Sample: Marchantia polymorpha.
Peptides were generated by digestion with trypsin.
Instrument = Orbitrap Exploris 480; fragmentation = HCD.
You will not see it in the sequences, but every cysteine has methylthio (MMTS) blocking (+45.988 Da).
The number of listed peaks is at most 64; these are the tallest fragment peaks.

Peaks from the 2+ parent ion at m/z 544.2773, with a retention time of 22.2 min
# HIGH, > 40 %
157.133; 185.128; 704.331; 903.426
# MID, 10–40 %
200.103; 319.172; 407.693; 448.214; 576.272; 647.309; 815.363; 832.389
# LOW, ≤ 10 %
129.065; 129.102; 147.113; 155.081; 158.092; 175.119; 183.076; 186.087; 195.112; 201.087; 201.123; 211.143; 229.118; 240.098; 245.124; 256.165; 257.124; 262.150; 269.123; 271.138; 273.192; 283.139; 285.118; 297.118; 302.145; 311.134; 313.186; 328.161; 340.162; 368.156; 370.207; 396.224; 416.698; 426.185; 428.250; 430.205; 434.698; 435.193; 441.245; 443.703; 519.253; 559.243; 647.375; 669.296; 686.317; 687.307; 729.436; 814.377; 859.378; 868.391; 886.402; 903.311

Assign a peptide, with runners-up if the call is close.
ALAQGAGAEGSR
Reliability: 99%
Lower-ranked matches: none in contention

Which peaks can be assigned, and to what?
175.119: y1, 262.150: y2, 319.172: y3, 448.214: y4, 519.253: y5, 576.272: y6, 647.309: y7, 704.331: y8, 832.389: y9, 416.698: y9(2+), 903.426: y10, 185.128: b2, 256.165: b3, 441.245: b5, 158.092: y1-NH3, 245.124: y2-NH3, 302.145: y3-NH3, 430.205: y4-H2O, 559.243: y6-NH3, 686.317: y8-H2O, 687.307: y8-NH3, 814.377: y9-H2O, 815.363: y9-NH3, 407.693: y9-H2O(2+), 886.402: y10-NH3, 443.703: y10-NH3(2+), 157.133: a2, 129.065: internal GA, 183.076: internal AE-H2O, 186.087: internal QG, 200.103: internal AQ, 201.087: internal AE, 257.124: internal AQG, 313.186: internal LAQ, 328.161: internal AQGA, 370.207: internal LAQG

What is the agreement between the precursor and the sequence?
The error is -1.6 ppm relative to the theoretical m/z of 544.2782.